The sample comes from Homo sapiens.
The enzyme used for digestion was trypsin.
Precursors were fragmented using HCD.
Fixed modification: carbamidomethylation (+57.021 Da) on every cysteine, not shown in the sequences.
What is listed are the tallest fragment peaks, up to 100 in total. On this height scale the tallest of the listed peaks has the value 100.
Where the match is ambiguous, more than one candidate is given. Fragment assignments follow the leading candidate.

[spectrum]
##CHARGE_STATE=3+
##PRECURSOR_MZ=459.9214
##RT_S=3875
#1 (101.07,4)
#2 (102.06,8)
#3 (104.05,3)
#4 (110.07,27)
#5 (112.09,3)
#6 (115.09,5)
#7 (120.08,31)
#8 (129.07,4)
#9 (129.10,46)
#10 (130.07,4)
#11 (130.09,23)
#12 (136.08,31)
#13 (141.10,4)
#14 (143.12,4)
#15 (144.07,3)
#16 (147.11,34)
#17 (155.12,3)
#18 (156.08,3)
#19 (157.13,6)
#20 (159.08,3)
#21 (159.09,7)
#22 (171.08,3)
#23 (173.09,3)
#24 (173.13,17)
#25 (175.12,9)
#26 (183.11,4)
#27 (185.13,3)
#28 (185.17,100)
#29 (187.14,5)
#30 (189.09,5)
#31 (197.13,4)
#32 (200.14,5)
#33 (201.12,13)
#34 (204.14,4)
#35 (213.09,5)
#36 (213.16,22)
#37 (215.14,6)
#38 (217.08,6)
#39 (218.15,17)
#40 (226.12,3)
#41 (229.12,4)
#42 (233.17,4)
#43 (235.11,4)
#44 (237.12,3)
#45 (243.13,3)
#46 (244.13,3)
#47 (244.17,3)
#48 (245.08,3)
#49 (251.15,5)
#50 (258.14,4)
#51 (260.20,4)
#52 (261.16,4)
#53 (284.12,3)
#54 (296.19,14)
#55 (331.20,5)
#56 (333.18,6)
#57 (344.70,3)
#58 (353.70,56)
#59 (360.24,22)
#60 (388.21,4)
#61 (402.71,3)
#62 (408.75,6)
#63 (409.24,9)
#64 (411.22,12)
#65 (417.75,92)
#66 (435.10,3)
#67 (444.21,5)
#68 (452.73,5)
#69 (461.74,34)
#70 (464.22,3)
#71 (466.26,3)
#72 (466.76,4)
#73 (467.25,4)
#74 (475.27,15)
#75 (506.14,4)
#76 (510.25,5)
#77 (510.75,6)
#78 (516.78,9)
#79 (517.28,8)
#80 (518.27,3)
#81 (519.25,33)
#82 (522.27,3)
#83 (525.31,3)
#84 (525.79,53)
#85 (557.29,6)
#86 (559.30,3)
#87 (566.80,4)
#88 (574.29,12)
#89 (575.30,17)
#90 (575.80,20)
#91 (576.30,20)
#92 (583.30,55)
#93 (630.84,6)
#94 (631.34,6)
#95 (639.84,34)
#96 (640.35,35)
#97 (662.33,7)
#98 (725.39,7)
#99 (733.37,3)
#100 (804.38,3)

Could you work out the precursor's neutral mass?
Result 1376.742 Da; calc: (m/z − 1.00728) × 3.

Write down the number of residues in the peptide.
The peptide is 11 residues long.

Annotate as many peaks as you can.
147.11 -> y1 +K; 360.24 -> y5(2+); 417.75 -> y6(2+) +D; 475.27 -> y7(2+) +N[+0.9840]; 525.79 -> y8(2+) +T; 583.30 -> y9(2+) +D; 639.84 -> y10(2+) +L; 213.16 -> b2 +VL; 129.10 -> y1-H2O; 130.09 -> y1-NH3; 200.14 -> y3-NH3(2+); 408.75 -> y6-H2O(2+); 409.24 -> y6-NH3(2+); 466.26 -> y7-H2O(2+); 516.78 -> y8-H2O(2+); 517.28 -> y8-NH3(2+); 574.29 -> y9-H2O(2+); 630.84 -> y10-H2O(2+); 185.17 -> a2; 189.09 -> internal-DT-CO; 201.12 -> internal-LD-CO; 217.08 -> internal-DT; 229.12 -> internal-LD; 112.09 -> Imm-R-NH3; 120.08 -> Imm-F; 631.34 -> y10-H2O(2+) 13C; 640.35 -> y10(2+) 13C

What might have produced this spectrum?
VLDTN[+0.9840]DRFLRK, firm